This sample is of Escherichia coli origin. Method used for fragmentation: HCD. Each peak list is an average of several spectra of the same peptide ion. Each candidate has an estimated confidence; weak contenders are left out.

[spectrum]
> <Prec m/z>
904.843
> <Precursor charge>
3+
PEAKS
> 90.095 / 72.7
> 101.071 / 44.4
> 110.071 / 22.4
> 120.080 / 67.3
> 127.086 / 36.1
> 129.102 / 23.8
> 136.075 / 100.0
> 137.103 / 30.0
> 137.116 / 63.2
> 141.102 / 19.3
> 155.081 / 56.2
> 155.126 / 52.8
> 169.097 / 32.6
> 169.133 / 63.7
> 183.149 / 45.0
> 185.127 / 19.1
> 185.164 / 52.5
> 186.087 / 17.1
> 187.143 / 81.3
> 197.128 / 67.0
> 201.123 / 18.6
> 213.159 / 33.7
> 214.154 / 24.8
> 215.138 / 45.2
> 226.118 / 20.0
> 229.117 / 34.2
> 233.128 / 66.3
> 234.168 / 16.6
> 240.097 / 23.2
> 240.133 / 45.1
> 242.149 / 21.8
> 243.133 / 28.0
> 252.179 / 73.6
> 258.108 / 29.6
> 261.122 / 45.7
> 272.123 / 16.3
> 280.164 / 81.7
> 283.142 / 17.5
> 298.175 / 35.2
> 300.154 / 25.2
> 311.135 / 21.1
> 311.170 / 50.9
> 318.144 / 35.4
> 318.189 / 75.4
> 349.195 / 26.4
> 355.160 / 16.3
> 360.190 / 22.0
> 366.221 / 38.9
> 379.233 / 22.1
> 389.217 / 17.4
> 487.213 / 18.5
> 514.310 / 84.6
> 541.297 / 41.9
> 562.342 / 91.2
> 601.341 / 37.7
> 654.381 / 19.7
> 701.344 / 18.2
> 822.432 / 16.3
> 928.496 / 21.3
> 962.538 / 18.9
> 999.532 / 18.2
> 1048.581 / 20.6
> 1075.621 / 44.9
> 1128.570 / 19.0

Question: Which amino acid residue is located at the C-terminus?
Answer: K, that is, lysine.

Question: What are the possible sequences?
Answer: VIEQAIK(+8)DGIPLSVIEAAQQSPVYK(+8)
Confidence: 99%
Lower-ranked matches: none found

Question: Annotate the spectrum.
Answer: 101.071 [imm Q], 136.075 [imm Y], 137.116 [y1-18], 155.126 [y1], 185.164 [a2], 213.159 [b2], 272.123 [internal EAA], 280.164 [internal PLS-18], 298.175 [internal PLS], 318.189 [y2], 360.190 [internal PVY], 514.310 [y4], 541.297 [b5], 601.341 [y5], 654.381 [b6], 928.496 [y8], 962.538 [b9], 999.532 [y9], 1075.621 [b10], 1128.570 [y10]

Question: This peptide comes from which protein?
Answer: Respiratory nitrate reductase 1 beta chain (narH, P11349), residues 308 to 332.